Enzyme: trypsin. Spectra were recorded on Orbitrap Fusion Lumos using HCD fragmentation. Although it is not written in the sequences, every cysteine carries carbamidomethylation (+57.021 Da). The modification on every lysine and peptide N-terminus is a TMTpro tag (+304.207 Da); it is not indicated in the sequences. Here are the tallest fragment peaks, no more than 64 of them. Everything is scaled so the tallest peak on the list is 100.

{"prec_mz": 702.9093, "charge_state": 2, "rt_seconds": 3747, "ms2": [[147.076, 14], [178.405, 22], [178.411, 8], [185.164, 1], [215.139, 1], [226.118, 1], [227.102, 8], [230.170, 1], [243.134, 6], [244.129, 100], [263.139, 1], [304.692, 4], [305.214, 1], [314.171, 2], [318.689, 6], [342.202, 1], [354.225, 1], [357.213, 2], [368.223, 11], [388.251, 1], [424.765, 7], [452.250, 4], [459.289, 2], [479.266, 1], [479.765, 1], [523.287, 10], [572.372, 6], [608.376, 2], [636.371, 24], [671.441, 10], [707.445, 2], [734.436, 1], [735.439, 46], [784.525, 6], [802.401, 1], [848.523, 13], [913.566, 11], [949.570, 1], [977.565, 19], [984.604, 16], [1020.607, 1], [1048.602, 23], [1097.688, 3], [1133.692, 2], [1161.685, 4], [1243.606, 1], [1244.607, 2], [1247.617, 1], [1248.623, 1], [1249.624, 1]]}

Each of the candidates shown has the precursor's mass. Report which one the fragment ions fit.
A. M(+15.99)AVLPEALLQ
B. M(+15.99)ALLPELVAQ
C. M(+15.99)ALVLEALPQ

Answer: C, M(+15.99)ALVLEALPQ.

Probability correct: 99%
Annotation: 147.076 [y1] | 244.129 [y2] | 357.213 [y3] | 452.250 [b1] | 523.287 [b2] | 636.371 [b3] | 735.439 [b4] | 848.523 [b5] | 977.565 [b6] | 1048.602 [b7] | 1161.685 [b8] | 226.118 [y2-18] | 227.102 [y2-17] | 459.289 [b2-64] | 572.372 [b3-64] | 671.441 [b4-64] | 784.525 [b5-64] | 913.566 [b6-64] | 984.604 [b7-64] | 1097.688 [b8-64] | 608.376 [a3] | 707.445 [a4] | 949.570 [a6] | 1020.607 [a7] | 1133.692 [a8] | 215.139 [LE-28 internal] | 243.134 [LE internal] | 314.171 [LEA internal] | 342.202 [VLE internal] | 305.214 [tag ion]